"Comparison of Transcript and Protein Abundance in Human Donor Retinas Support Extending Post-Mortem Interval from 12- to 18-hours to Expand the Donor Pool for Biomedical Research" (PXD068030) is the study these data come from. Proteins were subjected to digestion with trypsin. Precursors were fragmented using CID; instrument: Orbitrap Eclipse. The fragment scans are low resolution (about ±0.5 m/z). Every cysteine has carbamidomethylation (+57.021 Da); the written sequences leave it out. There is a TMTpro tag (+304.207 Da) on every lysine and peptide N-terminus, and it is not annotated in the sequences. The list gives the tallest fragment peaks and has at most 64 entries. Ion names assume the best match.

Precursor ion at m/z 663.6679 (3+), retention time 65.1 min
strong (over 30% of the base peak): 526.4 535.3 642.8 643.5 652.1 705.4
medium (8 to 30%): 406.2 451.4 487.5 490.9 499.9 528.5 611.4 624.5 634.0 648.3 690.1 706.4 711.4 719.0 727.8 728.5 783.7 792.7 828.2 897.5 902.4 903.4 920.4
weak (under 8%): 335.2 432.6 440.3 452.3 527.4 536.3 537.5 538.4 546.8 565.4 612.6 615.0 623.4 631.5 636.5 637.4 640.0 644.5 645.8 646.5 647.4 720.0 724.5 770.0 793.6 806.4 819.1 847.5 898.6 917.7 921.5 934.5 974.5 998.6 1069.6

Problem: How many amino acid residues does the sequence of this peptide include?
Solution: 15 residues long.

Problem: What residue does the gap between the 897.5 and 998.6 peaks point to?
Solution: A residue mass of 101.0, that of threonine (T), matches the observed gap of 101.1.

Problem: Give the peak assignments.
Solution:
335.2,y2
406.2,y3
487.5,y9-H2O(2+)
499.9,b6(2+)
526.4,b7-H2O(2+)
535.3,y4
536.3,y4 isotope
546.8,y10(2+)
624.5,b3
634.0,b9-H2O(2+)
640.0,y11(2+)
642.8,b9(2+)
648.3,y5
705.4,y6
706.4,y6 isotope
711.4,b4
719.0,b11-H2O(2+)
727.8,b11(2+)
783.7,b12-H2O(2+)
792.7,b12(2+)
806.4,y7
828.2,b13(2+)
897.5,b5
898.6,b5 isotope
902.4,y8-H2O
920.4,y8
921.5,y8 isotope
974.5,y9-NH3
998.6,b6
1069.6,b7

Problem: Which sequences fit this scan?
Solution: AFTSWTANTGIEACR, confident

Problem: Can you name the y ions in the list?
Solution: y2, y3, y4, y5, y6, y7, y8, y10 and y11.

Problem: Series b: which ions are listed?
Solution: b3, b4, b5, b6, b7, b9, b11, b12 and b13.